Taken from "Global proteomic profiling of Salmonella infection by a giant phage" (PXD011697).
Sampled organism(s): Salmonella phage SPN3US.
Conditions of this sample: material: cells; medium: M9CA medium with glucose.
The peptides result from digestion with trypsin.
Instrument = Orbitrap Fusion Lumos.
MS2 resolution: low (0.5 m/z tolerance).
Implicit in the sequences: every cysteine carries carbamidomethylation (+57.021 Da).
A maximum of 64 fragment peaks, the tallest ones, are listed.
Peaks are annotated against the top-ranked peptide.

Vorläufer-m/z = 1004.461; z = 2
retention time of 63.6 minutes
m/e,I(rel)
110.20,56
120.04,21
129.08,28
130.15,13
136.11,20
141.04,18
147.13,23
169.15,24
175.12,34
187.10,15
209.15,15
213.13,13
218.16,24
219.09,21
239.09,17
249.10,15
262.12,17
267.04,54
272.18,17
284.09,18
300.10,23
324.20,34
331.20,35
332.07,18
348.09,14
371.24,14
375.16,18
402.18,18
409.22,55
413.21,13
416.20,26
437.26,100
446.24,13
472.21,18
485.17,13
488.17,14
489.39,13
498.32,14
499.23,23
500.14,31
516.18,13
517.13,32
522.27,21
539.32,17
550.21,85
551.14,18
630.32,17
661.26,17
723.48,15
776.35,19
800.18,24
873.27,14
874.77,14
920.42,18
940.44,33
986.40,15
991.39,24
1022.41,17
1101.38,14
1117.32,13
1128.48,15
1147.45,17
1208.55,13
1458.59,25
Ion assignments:
  147.13 y1+ +K
  218.16 y2+ +A
  331.20 y3+ +I
  517.13 y5+ +GE
  1022.41 y9+
  1208.55 y10+ +W
  920.42 y15++
  169.15 b2+ +(+26)-AA
  371.24 b4+ +SD
  500.14 b5+ +E
  800.18 b7+ +YH
  986.40 b8+ +W
  1101.38 b9+ +D
  129.08 y1-H2O+
  499.23 y5-H2O+
  776.35 y7-H2O+
  141.04 a2+
  472.21 a5+
  110.20 H immonium
  136.11 Y immonium
Likeliest peptide: (+26)-AASDEYHWDLNYGEIAK
Chance of being right: 85%
Modifications: an acetaldehyde adduct on the N-terminus
Explained intensity: 31%
Measured neutral mass: 2006.907 Da